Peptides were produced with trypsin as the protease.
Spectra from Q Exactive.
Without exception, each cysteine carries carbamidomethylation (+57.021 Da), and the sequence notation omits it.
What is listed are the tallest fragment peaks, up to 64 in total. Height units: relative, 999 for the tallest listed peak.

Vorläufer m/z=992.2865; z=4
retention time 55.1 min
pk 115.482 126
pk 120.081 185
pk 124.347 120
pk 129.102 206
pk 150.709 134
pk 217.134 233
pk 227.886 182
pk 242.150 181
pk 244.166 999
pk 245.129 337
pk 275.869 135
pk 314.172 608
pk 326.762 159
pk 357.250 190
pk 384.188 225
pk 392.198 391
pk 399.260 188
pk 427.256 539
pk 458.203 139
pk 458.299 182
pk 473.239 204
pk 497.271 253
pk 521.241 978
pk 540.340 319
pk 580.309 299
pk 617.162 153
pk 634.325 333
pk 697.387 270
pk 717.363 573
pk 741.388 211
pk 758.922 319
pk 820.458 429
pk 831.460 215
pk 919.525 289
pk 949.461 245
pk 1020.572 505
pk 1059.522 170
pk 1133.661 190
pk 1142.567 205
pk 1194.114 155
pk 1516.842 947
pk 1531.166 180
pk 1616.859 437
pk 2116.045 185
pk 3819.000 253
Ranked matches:
* VDVLIQYSKPEASSVPFFEITVPASQLTVSQFTLPK - 90%
Molecular formula: C185H289N41O55; Precursor error: +2.3 ppm; Cleavages seen: 13 of 35
Fragment assignments: 244.166: y2; 357.250: y3; 458.299: y4; 820.458: y7; 919.525: y8; 1020.572: y9; 1133.661: y10; 1516.842: y14; 758.922: y14 2+; 314.172: b3; 427.256: b4; 540.340: b5; 831.460: b7; 1616.859: b15; 129.102: y1-H2O; 399.260: a4; 217.134: internal PF-CO; 242.150: internal IQ; 245.129: internal PF; 384.188: internal PASQ; 392.198: internal PFF; 497.271: internal PASQL; 521.241: internal PFFE; 634.325: internal PFFEI; 120.081: imm(F)